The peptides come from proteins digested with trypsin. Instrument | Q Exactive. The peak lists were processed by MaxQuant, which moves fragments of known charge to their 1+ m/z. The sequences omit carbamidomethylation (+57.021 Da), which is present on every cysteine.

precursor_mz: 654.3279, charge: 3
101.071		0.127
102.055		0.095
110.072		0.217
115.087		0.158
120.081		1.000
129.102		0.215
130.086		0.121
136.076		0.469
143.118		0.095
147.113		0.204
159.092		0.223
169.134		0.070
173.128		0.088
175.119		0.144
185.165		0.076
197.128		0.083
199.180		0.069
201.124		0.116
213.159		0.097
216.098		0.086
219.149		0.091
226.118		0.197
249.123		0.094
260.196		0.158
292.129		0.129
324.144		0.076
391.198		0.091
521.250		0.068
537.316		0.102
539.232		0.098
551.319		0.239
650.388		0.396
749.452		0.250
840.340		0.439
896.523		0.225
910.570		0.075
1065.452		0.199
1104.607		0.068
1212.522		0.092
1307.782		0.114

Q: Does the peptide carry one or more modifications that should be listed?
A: Nope.

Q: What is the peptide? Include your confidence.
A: TNWHWDPQFVVYQLK (99%)

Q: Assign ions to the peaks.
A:
- imm F, 120.081
- imm Y, 136.076
- b6, 840.340
- y5, 650.388
- y6, 749.452
- y4, 551.319
- y7, 896.523
- imm W, 159.092
- imm H, 110.072
- y1-H2O, 129.102
- y1, 147.113
- b8, 1065.452
- int(PQ), 226.118
- y2, 260.196
- int(YQ), 292.129
- imm Q, 101.071
- y1-NH3, 130.086
- b4, 539.232
- b9, 1212.522
- int(VYQ), 391.198
- b2, 216.098
- int(WH), 324.144
- y9-NH3, 1104.607

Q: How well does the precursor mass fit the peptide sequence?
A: m/z calculated: 654.3283. Resulting error: -0.7 ppm.

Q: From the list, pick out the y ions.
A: y1, y2, y4, y5, y6 and y7.

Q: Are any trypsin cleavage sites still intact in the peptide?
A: There are none.